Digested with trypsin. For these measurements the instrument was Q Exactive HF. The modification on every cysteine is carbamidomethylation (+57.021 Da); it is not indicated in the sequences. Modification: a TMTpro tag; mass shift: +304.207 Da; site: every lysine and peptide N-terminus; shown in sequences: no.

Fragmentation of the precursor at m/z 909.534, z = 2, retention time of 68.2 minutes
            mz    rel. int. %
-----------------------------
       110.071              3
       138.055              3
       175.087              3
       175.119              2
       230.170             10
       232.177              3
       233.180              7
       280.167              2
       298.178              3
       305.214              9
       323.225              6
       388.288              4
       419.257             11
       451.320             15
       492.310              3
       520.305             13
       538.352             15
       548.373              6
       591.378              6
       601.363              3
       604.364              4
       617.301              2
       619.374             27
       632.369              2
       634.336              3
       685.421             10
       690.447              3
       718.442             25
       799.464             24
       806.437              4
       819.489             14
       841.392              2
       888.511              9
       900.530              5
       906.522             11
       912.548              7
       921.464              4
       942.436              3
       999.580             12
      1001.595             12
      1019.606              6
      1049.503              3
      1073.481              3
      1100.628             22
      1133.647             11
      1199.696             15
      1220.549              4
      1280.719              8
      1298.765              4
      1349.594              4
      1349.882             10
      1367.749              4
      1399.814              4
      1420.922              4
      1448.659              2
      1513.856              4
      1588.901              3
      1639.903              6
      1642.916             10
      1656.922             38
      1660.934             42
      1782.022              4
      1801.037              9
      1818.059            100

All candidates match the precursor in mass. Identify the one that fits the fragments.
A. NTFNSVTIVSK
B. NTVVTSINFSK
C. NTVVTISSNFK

The answer is B. In terms of matched b and y ions, the counts are 8 for A, 20 for B and 14 for C.

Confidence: firm
Assignments:
* 305.214 = cleaved tag
* 419.257 = b1
* 451.320 = y1
* 492.310 = a2
* 520.305 = b2
* 538.352 = y2
* 591.378 = a3
* 601.363 = b3-H2O
* 619.374 = b3
* 685.421 = y3
* 690.447 = a4
* 718.442 = b4
* 799.464 = y4
* 819.489 = b5
* 888.511 = b6-H2O
* 900.530 = p-H2O^2
* 906.522 = b6
* 912.548 = y5
* 999.580 = y6
* 1001.595 = b7-H2O
* 1019.606 = b7
* 1100.628 = y7
* 1133.647 = b8
* 1199.696 = y8
* 1280.719 = b9
* 1298.765 = y9
* 1367.749 = b10
* 1399.814 = y10
* 1818.059 = p